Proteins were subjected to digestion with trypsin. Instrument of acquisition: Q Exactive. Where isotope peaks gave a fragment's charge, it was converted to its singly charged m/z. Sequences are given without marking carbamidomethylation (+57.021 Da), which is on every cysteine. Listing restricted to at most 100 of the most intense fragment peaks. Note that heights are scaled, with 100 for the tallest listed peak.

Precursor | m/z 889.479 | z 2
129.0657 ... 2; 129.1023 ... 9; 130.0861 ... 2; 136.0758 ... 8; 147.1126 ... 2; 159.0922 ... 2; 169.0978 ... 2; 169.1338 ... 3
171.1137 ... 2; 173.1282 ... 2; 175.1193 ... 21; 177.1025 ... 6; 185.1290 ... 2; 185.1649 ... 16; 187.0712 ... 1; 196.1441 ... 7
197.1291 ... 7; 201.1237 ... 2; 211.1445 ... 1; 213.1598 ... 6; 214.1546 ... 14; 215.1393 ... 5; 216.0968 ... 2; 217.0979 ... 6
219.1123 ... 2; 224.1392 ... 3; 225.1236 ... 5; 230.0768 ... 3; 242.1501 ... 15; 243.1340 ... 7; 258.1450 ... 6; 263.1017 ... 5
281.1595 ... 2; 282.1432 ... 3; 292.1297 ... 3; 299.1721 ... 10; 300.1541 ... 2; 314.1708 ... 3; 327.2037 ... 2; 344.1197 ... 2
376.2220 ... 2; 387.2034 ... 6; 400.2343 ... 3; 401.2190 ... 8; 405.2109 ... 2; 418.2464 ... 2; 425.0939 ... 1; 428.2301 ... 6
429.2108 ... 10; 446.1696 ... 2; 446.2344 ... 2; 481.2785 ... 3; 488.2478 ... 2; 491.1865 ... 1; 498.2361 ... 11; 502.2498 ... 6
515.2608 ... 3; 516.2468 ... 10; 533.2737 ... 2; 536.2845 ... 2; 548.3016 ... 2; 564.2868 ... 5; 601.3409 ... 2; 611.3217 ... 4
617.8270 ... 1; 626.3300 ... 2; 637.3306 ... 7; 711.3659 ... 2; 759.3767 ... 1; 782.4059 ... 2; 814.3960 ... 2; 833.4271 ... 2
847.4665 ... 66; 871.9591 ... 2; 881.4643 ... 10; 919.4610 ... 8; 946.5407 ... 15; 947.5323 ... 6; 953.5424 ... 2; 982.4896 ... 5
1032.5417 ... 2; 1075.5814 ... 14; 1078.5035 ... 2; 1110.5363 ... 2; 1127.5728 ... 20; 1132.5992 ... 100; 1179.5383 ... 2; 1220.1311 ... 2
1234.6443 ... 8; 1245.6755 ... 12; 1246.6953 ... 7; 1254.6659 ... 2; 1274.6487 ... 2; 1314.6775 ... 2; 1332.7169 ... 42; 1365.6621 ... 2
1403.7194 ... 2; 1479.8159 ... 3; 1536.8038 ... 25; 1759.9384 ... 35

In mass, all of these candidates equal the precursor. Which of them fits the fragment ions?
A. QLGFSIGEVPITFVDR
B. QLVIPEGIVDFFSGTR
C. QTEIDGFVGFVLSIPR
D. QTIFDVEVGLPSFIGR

A fits best. Totals of matched b and y ions: 14 for A, 3 for B, 1 for C and 1 for D.

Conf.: very strong
Ions assigned: 175.12 [y1] | 536.28 [y4] | 637.33 [y5] | 847.47 [y7] | 946.54 [y8] | 1075.58 [y9] | 1132.60 [y10] | 1245.68 [y11] | 1332.72 [y12] | 1536.80 [y14] | 242.15 [b2] | 299.17 [b3] | 446.23 [b4] | 533.27 [b5] | 224.14 [b2-H2O] | 225.12 [b2-NH3] | 281.16 [b3-H2O] | 282.14 [b3-NH3] | 428.23 [b4-H2O] | 429.21 [b4-NH3] | 515.26 [b5-H2O] | 516.25 [b5-NH3] | 214.15 [a2] | 418.25 [a4] | 169.13 [internal VP-CO] | 171.11 [internal LG] | 173.13 [internal SI-CO] | 187.07 [internal GE] | 197.13 [internal VP] | 201.12 [internal SI] | 211.14 [internal PI] | 215.14 [internal IT] | 258.15 [internal SIG] | 292.13 [internal GFS] | 300.15 [internal IGE] | 405.21 [internal LGFS]